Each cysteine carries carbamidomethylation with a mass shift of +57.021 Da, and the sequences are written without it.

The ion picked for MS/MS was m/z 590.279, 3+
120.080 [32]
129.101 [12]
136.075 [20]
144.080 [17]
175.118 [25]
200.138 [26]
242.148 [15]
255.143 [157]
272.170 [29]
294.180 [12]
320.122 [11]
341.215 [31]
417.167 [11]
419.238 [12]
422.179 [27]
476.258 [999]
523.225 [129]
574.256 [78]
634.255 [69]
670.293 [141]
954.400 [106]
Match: VLQLAGIEDCFTCSR, probability 90%
Calculated mass: 1767.8284 Da
Matched intensity: 20%
Protein: Small ribosomal subunit protein uS5 (PPAR00522_LOCUS13820, A0A7S0V6W1)
Location: 192-206
Peak identities: 120.080 is Imm-F, 175.118 is y1, 341.215 is b3, 422.179 is y3, 523.225 is y4, 670.293 is y5

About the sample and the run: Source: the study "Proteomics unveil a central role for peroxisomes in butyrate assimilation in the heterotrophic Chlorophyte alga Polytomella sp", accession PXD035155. This one is from Polytomella sp. SAG 198.80. The sample: strain: SAG 198.80; material: cells; medium: HAP medium with acetate (1 gC/L); time: exponential growth phase. The protease here was trypsin. Note that the instrument was Q Exactive HF.